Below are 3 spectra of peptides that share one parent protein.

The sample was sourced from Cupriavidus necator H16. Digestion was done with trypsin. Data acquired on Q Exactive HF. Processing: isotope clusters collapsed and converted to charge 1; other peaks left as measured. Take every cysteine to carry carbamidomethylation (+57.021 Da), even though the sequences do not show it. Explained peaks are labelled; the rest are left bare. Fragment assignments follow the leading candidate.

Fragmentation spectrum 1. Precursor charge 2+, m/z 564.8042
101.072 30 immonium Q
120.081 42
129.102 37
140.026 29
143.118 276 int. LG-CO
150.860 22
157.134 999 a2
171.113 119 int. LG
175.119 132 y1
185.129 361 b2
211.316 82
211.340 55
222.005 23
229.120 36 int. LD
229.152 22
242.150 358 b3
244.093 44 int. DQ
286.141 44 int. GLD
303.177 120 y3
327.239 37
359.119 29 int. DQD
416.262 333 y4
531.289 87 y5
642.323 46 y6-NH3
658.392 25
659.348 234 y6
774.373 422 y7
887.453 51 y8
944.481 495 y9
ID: ALGLDQDLGAR
Probability: 99%
Competing matches: none found

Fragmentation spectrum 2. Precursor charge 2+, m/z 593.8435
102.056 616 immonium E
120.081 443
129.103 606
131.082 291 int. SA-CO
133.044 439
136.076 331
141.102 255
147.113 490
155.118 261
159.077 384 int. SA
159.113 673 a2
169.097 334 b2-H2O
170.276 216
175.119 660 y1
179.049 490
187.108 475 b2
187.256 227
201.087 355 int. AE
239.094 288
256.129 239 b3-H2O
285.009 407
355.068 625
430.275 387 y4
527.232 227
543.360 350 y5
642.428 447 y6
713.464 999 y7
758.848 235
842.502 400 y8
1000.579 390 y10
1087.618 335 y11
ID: VSSAEAVLAALR
Probability: 99%
Competing matches: none found

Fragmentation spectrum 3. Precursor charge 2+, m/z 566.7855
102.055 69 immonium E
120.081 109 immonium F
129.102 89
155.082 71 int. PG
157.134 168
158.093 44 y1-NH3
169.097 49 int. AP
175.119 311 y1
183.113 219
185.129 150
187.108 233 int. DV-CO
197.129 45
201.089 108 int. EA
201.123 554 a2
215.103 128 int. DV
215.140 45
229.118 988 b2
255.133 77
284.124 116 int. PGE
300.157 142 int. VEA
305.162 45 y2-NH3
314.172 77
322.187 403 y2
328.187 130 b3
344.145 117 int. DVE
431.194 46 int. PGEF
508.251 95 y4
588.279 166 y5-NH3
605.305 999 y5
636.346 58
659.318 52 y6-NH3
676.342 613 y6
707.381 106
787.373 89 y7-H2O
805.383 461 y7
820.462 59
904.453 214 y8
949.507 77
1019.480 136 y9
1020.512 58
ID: LDVEAPGEFR
Probability: 99%
Competing matches: none found

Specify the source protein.
Glutathione-dependent peroxiredoxin (H16_A3267, Q0K6N0).

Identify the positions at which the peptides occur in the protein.
ALGLDQDLGAR (115-125), LDVEAPGEFR (146-155), VSSAEAVLAALR (156-167).

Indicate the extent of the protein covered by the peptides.
Covered residues: 33/168 (20%).